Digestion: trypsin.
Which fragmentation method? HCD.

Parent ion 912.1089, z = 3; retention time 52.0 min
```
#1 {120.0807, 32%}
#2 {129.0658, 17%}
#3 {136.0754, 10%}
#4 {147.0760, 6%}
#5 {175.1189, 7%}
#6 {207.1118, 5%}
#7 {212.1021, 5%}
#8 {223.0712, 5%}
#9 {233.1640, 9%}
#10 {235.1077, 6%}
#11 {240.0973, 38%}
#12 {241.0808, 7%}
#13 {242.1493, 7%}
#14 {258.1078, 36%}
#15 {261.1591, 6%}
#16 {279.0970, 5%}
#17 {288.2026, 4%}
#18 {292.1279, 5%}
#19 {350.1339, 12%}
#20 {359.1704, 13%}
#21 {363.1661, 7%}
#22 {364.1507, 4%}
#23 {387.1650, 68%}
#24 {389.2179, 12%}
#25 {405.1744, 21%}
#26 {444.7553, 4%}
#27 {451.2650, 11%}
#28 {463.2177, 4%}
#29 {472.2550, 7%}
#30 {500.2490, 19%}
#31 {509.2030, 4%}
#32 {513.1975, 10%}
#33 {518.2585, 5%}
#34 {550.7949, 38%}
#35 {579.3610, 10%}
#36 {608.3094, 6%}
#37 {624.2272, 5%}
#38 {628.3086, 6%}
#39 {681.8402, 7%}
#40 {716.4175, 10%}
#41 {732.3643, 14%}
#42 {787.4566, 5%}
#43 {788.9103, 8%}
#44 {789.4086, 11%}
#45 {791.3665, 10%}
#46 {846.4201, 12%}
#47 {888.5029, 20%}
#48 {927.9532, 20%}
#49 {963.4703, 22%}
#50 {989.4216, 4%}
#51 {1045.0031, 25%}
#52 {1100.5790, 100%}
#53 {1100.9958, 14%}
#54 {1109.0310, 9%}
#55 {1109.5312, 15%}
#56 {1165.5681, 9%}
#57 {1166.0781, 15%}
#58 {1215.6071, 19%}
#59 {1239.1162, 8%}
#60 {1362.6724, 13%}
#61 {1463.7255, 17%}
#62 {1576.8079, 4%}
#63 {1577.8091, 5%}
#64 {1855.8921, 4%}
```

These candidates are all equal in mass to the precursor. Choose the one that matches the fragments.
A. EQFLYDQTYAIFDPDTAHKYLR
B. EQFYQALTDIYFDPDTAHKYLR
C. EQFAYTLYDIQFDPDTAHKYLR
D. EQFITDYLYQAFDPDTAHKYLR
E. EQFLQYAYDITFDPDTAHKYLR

E fits best.

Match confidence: almost certain
Fragment ions: immonium F at 120.0807, immonium Y at 136.0754, y1+ at 175.1189, internal YA-CO at 207.1118, internal FL-CO at 233.1640, internal YA at 235.1077, b2-H2O+ at 240.0973, b2-NH3+ at 241.0808, internal LQ at 242.1493, b2+ at 258.1078, internal FL at 261.1591, internal YD at 279.0970, y2+ at 288.2026, internal QY at 292.1279, internal AYD at 350.1339, internal QYA at 363.1661, internal TFD at 364.1507, b3-H2O+ at 387.1650, internal QFL at 389.2179, b3+ at 405.1744, y7++ at 444.7553, y3+ at 451.2650, internal AYDI at 463.2177, b4-H2O+ at 500.2490, internal YAYD at 513.1975, b4+ at 518.2585, y9++ at 550.7949, y4+ at 579.3610, y10++ at 608.3094, b5-H2O+ at 628.3086, y11++ at 681.8402, y5+ at 716.4175, y12++ at 732.3643, y6+ at 787.4566, y13++ at 788.9103, y13++ M+1 at 789.4086, b6-H2O+ at 791.3665, y14++ at 846.4201, y7+ at 888.5029, y15++ at 927.9532, y16++ at 963.4703, y17++ at 1045.0031, y9+ at 1100.5790, y18++ at 1109.0310, y18++ M+1 at 1109.5312, y19++ at 1165.5681, y19++ M+1 at 1166.0781, y10+ at 1215.6071, y20++ at 1239.1162, y11+ at 1362.6724, y12+ at 1463.7255, y13+ at 1576.8079, y13+ M+1 at 1577.8091